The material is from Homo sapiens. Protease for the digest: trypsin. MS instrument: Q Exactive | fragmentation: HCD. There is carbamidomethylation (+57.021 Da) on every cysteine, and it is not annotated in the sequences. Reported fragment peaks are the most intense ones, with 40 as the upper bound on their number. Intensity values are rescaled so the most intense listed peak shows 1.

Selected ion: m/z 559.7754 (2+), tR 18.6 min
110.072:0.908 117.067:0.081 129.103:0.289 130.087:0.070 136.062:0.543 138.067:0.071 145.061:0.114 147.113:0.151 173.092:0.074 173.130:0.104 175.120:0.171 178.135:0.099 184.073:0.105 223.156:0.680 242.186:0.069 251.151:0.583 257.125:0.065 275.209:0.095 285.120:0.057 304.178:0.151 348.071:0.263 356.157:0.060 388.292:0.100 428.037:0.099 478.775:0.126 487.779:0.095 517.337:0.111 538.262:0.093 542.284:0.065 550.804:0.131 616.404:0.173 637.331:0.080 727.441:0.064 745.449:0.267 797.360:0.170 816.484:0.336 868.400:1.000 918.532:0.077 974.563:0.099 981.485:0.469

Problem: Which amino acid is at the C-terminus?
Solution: R, that is, arginine.

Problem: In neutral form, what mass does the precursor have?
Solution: It comes to 1117.536 Da, via (m/z − 1.00728) × 2.

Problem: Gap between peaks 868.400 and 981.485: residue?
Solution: The gap amounts to 113.085; the matching residue is leucine or isoleucine (L/I) at residue mass 113.084.

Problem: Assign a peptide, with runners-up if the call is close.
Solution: {"HLACVAYER": 0.99}

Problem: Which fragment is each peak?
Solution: 175.120 y1 +R; 538.262 y4 +AYE; 637.331 y5 +V; 797.360 y6 +C; 868.400 y7 +A; 981.485 y8 +L; 251.151 b2 +HL; 304.178 b3-H2O; 223.156 a2; 110.072 imm H

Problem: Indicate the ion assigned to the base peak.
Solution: At m/z 868.400: y7, corresponding to the last 7 residues (ACVAYER), charge 1+.

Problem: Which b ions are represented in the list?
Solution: b2.

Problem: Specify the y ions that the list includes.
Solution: y1, y4, y5, y6, y7 and y8.